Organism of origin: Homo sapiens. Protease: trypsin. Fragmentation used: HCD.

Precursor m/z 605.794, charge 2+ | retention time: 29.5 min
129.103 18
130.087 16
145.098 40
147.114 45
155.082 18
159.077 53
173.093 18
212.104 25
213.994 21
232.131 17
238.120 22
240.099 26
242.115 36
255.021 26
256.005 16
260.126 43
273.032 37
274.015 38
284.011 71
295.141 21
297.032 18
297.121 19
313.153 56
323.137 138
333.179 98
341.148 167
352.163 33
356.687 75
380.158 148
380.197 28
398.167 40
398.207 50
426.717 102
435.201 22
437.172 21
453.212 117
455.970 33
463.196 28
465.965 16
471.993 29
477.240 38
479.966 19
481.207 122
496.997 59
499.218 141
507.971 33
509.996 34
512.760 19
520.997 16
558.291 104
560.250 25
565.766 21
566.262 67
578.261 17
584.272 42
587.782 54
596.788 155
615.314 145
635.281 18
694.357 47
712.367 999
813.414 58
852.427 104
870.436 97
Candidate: [Gln->pyro-Glu]-QGATGTPGPQGEK
How sure: 0.99
Modifications: cyclisation to pyroglutamate on the N-terminus; Chemical formula: C50H79N15O20; Intensity explained: 79%; From protein: Macrophage receptor MARCO (MARCO, Q9UEW3); Location: 216-228; Organism: Homo sapiens; Observed mass: 1209.573 Da; Residues whose order the peaks leave open: Q1-A3, P9-Q10, G11-E12
Assignments: y7 (712.367); b4 (341.148); prec-H2O++ (596.788); b5-H2O (380.158); y6 (615.314); b6 (499.218); b4-H2O (323.137); b6-H2O (481.207); y5 (558.291); y9-H2O (852.427); y9-H2O++ (426.717); y3 (333.179); y9 (870.436); y7++ (356.687); int PGPQGE (566.262); y8 (813.414); a4 (313.153); int TG (159.077); y8-H2O++ (398.207); y7-H2O (694.357); y1 (147.114); int TGT (260.126); b5 (398.167); int AT-CO (145.098); y10-H2O++ (477.240); int TGT-H2O (242.115); int PGPQ (380.197); b3 (240.099); a3 (212.104); y11-H2O++ (512.760); b8-H2O (635.281); y1-H2O (129.103); int PG (155.082); int AT (173.093); b7-H2O (578.261); y1-NH3 (130.087)